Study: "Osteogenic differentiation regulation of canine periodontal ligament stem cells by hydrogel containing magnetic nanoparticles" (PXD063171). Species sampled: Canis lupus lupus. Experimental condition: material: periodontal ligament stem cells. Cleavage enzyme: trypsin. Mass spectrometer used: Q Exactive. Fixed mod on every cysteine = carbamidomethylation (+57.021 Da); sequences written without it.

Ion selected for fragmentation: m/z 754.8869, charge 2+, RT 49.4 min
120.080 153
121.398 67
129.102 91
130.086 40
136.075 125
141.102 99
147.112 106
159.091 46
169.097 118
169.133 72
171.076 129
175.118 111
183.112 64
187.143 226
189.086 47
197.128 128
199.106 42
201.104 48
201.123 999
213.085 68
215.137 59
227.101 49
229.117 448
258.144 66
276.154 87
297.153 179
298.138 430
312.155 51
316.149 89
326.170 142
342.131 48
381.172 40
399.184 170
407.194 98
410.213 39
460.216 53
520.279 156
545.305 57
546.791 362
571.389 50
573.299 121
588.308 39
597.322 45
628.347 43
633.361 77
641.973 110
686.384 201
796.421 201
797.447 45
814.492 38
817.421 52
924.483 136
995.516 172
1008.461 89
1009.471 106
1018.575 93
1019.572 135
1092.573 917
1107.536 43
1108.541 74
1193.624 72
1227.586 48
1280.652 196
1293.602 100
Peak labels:
  147.112 y1 +K
  276.154 y2 +E
  407.194 y3 +M
  520.279 y4 +L
  633.361 y5 +L
  796.421 y6 +Y
  924.483 y7 +Q
  995.516 y8 +A
  1092.573 y9 +P
  546.791 y9++
  1193.624 y10 +T
  1280.652 y11 +S
  229.117 b2 +DL
  316.149 b3 +S
  129.102 y1-H2O
  130.086 y1-NH3
  258.144 y2-H2O
  588.308 y10-H2O++
  298.138 b3-H2O
  399.184 b4-H2O
  201.123 a2
  141.102 int PA-CO
  169.097 int PA
  171.076 int ST-H2O
  189.086 int ST
  199.106 int TP
  297.153 int PAQ
  460.216 int PAQY
  573.299 int PAQYL
  686.384 int PAQYLL
  136.075 Y immonium
Likeliest peptide: DLSTPAQYLLMEK
Confidence in the match: secure, 99%
Mods: none
Chemical formula: C67H109N15O22S
Monoisotopic mass: 1507.7592 Da
Error: +0.0 ppm
Backbone bonds with an ion: 11 of 12
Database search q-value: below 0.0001
From protein: Ras-related protein Rab-34 (RAB34, A0A8P0SPX6)
Protein positions: 215-227
Observed mass: 1507.759 Da
Residues whose order the peaks leave open: D1-L2